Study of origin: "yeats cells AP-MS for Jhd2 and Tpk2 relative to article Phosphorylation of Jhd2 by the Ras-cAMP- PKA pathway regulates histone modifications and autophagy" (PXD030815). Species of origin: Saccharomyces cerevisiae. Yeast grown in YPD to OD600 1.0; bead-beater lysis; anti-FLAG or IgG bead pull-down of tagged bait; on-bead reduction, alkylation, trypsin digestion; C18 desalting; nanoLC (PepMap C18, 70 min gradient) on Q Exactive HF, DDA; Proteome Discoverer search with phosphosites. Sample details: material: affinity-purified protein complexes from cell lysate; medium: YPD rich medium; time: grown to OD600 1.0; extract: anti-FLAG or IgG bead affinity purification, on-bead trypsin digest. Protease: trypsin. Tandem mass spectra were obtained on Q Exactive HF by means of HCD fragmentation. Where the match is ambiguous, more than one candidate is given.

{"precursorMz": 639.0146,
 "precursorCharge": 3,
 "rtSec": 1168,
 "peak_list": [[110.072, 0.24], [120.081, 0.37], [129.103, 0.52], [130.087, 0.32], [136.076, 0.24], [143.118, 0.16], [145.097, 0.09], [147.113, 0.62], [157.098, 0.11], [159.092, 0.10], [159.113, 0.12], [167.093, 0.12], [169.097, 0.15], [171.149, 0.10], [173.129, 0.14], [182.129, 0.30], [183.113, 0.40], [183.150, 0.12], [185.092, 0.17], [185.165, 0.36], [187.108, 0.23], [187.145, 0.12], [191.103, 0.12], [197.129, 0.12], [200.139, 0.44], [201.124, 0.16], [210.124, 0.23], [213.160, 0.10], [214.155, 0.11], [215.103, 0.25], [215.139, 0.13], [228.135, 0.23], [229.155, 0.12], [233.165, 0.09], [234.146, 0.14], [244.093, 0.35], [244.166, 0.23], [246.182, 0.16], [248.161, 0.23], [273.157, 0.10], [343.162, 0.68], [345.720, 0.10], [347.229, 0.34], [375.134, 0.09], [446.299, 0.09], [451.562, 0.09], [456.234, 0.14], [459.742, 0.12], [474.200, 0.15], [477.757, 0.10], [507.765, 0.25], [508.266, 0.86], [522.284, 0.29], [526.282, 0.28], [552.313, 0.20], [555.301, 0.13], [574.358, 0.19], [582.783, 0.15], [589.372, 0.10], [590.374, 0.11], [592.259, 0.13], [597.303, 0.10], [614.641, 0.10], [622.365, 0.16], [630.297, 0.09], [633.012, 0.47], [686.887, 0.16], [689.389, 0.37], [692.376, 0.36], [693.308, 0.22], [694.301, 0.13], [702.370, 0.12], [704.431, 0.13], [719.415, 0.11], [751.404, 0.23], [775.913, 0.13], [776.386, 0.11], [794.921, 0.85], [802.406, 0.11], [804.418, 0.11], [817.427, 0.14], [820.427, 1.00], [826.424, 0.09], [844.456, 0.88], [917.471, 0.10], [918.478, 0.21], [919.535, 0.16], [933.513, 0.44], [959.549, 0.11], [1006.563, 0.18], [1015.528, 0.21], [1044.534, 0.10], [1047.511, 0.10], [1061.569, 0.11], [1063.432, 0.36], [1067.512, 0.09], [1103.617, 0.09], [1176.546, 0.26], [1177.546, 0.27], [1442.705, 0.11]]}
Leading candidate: QVVSEEQRPGTPLFTVK (confidence 99%)
Mods: none
Chemical formula: C85H139N23O27
Theoretical neutral mass: 1914.0211 Da
Explained intensity: 31%
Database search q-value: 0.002
From protein: Elongation factor 2 (EFT1, P32324)
Position in protein: 753-769
Organism: Saccharomyces cerevisiae
Precursor neutral mass: 1914.022 Da
Specificity: one end was not made by the enzyme
Stretches of unproven order: Q1-V2, Q7-R8, P9-T11, P12-F14
Assignments:
m/z 120.081: immonium F
m/z 129.103: y1-H2O
m/z 130.087: y1-NH3
m/z 147.113: y1
m/z 200.139: a2
m/z 210.124: b2-H2O
m/z 228.135: b2
m/z 229.155: y2-NH3
m/z 246.182: y2
m/z 347.229: y3
m/z 589.372: y5-H2O
m/z 597.303: b11-H2O++
m/z 622.365: y11++
m/z 633.012: precursor-H2O+++
m/z 686.887: y12++
m/z 702.370: b13-H2O++
m/z 704.431: y6
m/z 751.404: y13++
m/z 794.921: y14++
m/z 826.424: b15-H2O++
m/z 844.456: y15++
m/z 959.549: y9